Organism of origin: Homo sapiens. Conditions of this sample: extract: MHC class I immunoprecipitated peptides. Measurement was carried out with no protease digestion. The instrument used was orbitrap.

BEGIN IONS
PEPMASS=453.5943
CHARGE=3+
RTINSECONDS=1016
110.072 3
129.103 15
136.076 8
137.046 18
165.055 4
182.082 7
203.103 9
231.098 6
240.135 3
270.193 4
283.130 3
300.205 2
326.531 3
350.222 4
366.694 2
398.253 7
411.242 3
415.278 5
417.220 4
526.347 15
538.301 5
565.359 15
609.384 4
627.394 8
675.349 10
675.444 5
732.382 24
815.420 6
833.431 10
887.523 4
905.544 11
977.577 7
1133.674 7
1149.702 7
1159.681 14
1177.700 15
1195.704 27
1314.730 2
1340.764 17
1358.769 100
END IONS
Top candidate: RLQKTGHRVTY [almost certain]
Modifications: none
Calculated mass: 1357.7579 Da
Precursor error: +2.4 ppm
Protein match: Ubiquitin carboxyl-terminal hydrolase 47 (USP47, Q96K76)
Neutral mass: 1357.761 Da
Stretches of unproven order: R1-L2, G6-H7
Peak labels:
| m/z | ion |
|---|---|
| 110.072 | immonium H |
| 136.076 | immonium Y |
| 182.082 | y1 |
| 270.193 | b2 |
| 283.130 | y2 |
| 366.694 | y6^2 |
| 398.253 | b3 |
| 411.242 | b7^2 |
| 417.220 | y7^2 |
| 526.347 | b4 |
| 538.301 | y4 |
| 609.384 | b5-H2O |
| 627.394 | b5 |
| 732.382 | y6 |
| 815.420 | y7-H2O |
| 833.431 | y7 |
| 977.577 | b8 |
| 1149.702 | a10 |
| 1159.681 | b10-H2O |
| 1177.700 | b10 |
| 1358.769 | p |